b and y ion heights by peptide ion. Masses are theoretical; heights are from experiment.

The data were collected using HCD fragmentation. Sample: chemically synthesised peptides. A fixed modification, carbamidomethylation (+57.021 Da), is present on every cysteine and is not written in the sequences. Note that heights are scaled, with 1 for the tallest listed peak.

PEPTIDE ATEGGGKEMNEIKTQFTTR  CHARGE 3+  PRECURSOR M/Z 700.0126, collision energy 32
173.0921 : 0.331 b2 / 175.1190 : 0.308 y1 / 276.1666 : 0.088 y2 / 377.2143 : 0.115 y3 / 441.2456 : 0.306 y7^2 / 497.7876 : 0.178 y8^2 /
524.2827 : 0.262 y4 / 601.2940 : 0.093 b7 / 652.3413 : 0.327 y5 / 684.8506 : 0.099 y11^2 / 730.3366 : 0.095 b8 / 749.3719 : 0.205 y12^2 /
753.3890 : 1.000 y6 / 813.4194 : 0.067 y13^2 / 841.9302 : 0.130 y14^2 / 870.4409 : 0.226 y15^2 / 881.4839 : 0.678 y7 / 898.9516 : 0.779 y16^2 /
962.4595 : 0.091 b18^2 / 963.4729 : 0.629 y17^2 / 994.5680 : 0.159 y8 / 1104.4626 : 0.210 b11 / 1217.5466 : 0.090 b12 / 1237.6536 : 0.094 y10 /
1368.6940 : 0.113 y11

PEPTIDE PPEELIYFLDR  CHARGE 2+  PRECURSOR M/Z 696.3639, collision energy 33
175.1190 : 1.000 y1 / 195.1128 : 0.139 b2 / 290.1459 : 0.147 y2 / 324.1554 : 0.168 b3 / 403.2299 : 0.097 y3 / 453.1980 : 0.316 b4 /
550.2984 : 0.332 y4 / 566.2820 : 0.218 b5 / 647.8375 : 0.780 y10^2 / 679.3661 : 0.194 b6 / 713.3617 : 0.844 y5 / 826.4457 : 0.646 y6 /
842.4294 : 0.120 b7 / 939.5298 : 0.355 y7 / 1068.5724 : 0.419 y8 / 1197.6150 : 0.475 y9 / 1217.6089 : 0.109 b10 / 1294.6677 : 0.588 y10

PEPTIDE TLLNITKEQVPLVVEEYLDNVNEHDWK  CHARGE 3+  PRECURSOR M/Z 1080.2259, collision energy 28
147.1128 : 0.140 y1 / 215.1390 : 0.484 b2 / 328.2231 : 0.156 b3 / 333.1921 : 0.562 y2 / 442.2660 : 0.331 b4 / 448.2191 : 0.192 y3 /
521.2410 : 0.080 y8^2 / 555.3501 : 0.265 b5 / 570.8348 : 0.141 b10^2 / 585.2780 : 0.302 y4 / 619.3611 : 0.183 b11^2 / 635.2966 : 0.097 y10^2 /
656.3978 : 0.094 b6 / 675.9032 : 0.237 b12^2 / 714.3206 : 0.131 y5 / 716.8282 : 0.078 y11^2 / 725.4374 : 0.263 b13^2 / 774.9716 : 0.101 b14^2 /
781.3495 : 0.039 y12^2 / 784.4927 : 0.050 b7 / 828.3635 : 0.380 y6 / 845.8708 : 0.065 y13^2 / 904.0142 : 0.040 b16^2 / 913.5353 : 0.112 b8 /
927.4319 : 0.163 y7 / 944.9392 : 0.053 y15^2 / 1041.4749 : 0.311 y8 / 1050.0077 : 0.138 y17^2 / 1099.5419 : 0.039 y18^2 / 1140.6624 : 1.000 b10 /
1156.5018 : 0.614 y9 / 1228.0924 : 0.068 y20^2 / 1237.7151 : 0.038 b11 / 1269.5858 : 0.449 y10 / 1342.6637 : 0.056 y22^2 / 1350.7991 : 0.121 b12 /
1432.6492 : 0.312 y11 / 1449.8676 : 0.131 b13 / 1548.9359 : 0.040 b14 / 1561.6918 : 0.135 y12 / 1690.7344 : 0.170 y13

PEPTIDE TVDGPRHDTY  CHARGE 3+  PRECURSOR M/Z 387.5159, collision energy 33
182.0812 : 1.000 y1 / 201.1234 : 0.243 b2 / 283.1288 : 0.427 y2 / 316.1503 : 0.041 b3 / 394.6879 : 0.086 y6^2 / 423.1987 : 0.554 y7^2 /
439.7094 : 0.076 b8^2 / 480.7121 : 0.299 y8^2 / 530.2463 : 0.087 y9^2 / 691.3158 : 0.073 y5 / 763.3846 : 0.030 b7 / 788.3686 : 0.139 y6 /
845.3900 : 0.390 y7 / 878.4115 : 0.039 b8 / 960.4170 : 0.201 y8

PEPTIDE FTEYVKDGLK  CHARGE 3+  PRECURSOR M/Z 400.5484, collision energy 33
147.1128 : 1.000 y1 / 159.1128 : 0.041 y3^2 / 249.1234 : 0.098 b2 / 260.1969 : 0.184 y2 / 317.2183 : 0.644 y3 / 378.1660 : 0.074 b3 /
411.7396 : 0.302 y7^2 / 432.2453 : 0.747 y4 / 526.7848 : 0.152 y9^2 / 560.3402 : 0.996 y5 / 659.4086 : 0.742 y6 / 822.4720 : 0.946 y7 /
951.5146 : 0.081 y8

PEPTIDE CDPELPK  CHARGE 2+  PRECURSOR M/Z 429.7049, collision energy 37
147.1128 : 0.200 y1 / 244.1656 : 1.000 y2 / 276.0649 : 0.165 b2 / 292.1761 : 0.101 y5^2 / 357.2496 : 0.192 y3 / 373.1176 : 0.030 b3 /
486.2922 : 0.063 y4 / 502.1602 : 0.037 b4 / 583.3450 : 0.253 y5 / 615.2443 : 0.006 b5 / 698.3719 : 0.013 y6

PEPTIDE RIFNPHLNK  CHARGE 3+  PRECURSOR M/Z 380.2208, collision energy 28
147.1128 : 0.331 y1 / 256.1530 : 0.059 y4^2 / 261.1557 : 0.142 y2 / 270.1924 : 0.290 b2 / 304.6794 : 0.323 y5^2 / 374.2398 : 0.193 y3 /
383.2114 : 0.436 b6^2 / 417.2609 : 0.431 b3 / 439.7534 : 0.185 b7^2 / 496.7749 : 0.192 b8^2 / 511.2987 : 0.222 y4 / 531.3038 : 1.000 b4 /
608.3515 : 0.171 y5 / 628.3566 : 0.108 b5 / 765.4155 : 0.121 b6

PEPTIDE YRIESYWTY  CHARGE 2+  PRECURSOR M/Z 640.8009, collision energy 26
182.0812 : 0.417 y1 / 283.1288 : 0.669 y2 / 320.1717 : 0.019 b2 / 406.7005 : 0.006 b6^2 / 433.2558 : 0.010 b3 / 469.2082 : 0.052 y3 /
499.7402 : 0.080 b7^2 / 550.2640 : 0.137 b8^2 / 562.2984 : 0.077 b4 / 649.3304 : 0.062 b5 / 812.3937 : 0.504 b6 / 998.4730 : 1.000 b7 /
1099.5208 : 0.378 b8

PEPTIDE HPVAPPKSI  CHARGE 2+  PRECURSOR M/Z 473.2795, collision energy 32
110.0706 : 0.705 immonium H / 132.1019 : 0.139 y1 / 219.1339 : 0.496 y2 / 235.1190 : 0.446 b2 / 251.6423 : 0.210 b5^2 / 300.1686 : 0.028 b6^2 /
334.1874 : 0.071 b3 / 347.2289 : 0.041 y3 / 364.2161 : 0.081 b7^2 / 404.7500 : 0.144 y8^2 / 405.2245 : 1.000 b4 / 407.7321 : 0.131 b8^2 /
444.2816 : 0.108 y4 / 502.2773 : 0.293 b5 / 541.3344 : 0.798 y5 / 599.3300 : 0.060 b6 / 612.3715 : 0.239 y6 / 711.4399 : 0.059 y7 /
727.4250 : 0.047 b7 / 808.4927 : 0.176 y8 / 814.4570 : 0.015 b8

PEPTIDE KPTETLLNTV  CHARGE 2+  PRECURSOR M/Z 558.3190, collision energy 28
118.0863 : 0.139 y1 / 219.1339 : 0.547 y2 / 226.1550 : 0.096 b2 / 327.2027 : 0.019 b3 / 333.1768 : 0.085 y3 / 335.6921 : 0.021 b6^2 /
392.2342 : 0.047 b7^2 / 446.2609 : 0.020 y4 / 449.2556 : 0.099 b8^2 / 456.2453 : 0.062 b4 / 499.7795 : 0.308 b9^2 / 557.2930 : 0.106 b5 /
670.3770 : 0.657 b6 / 783.4611 : 1.000 b7 / 897.5040 : 0.862 b8 / 998.5517 : 0.233 b9

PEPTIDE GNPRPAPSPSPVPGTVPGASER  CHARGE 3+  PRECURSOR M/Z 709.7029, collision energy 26
172.0717 : 0.019 b2 / 175.1190 : 0.014 y1 / 308.6561 : 0.062 y6^2 / 425.2256 : 0.021 b4 / 437.7301 : 0.028 b9^2 / 481.2462 : 0.060 b10^2 /
485.7513 : 0.781 y10^2 / 519.2521 : 0.023 y5 / 522.2783 : 0.011 b5 / 529.7725 : 0.181 b11^2 / 579.3067 : 0.259 b12^2 / 583.8118 : 0.042 y12^2 /
593.3154 : 0.026 b6 / 616.3049 : 0.537 y6 / 627.8331 : 0.024 b13^2 / 675.8542 : 0.033 y14^2 / 690.3682 : 0.010 b7 / 706.8677 : 0.019 b15^2 /
715.3734 : 0.059 y7 / 719.3702 : 0.008 y15^2 / 756.4019 : 0.049 b16^2 / 777.4002 : 0.125 b8 / 816.4210 : 0.036 y8 / 851.9416 : 0.013 y18^2 /
873.4424 : 0.083 y9 / 874.4530 : 0.042 b9 / 961.4850 : 0.242 b10 / 970.4952 : 1.000 y10 / 978.5185 : 0.011 y20^2 / 1069.5636 : 0.020 y11 /
1157.6062 : 0.432 b12 / 1166.6165 : 0.049 y12 / 1511.7965 : 0.013 b16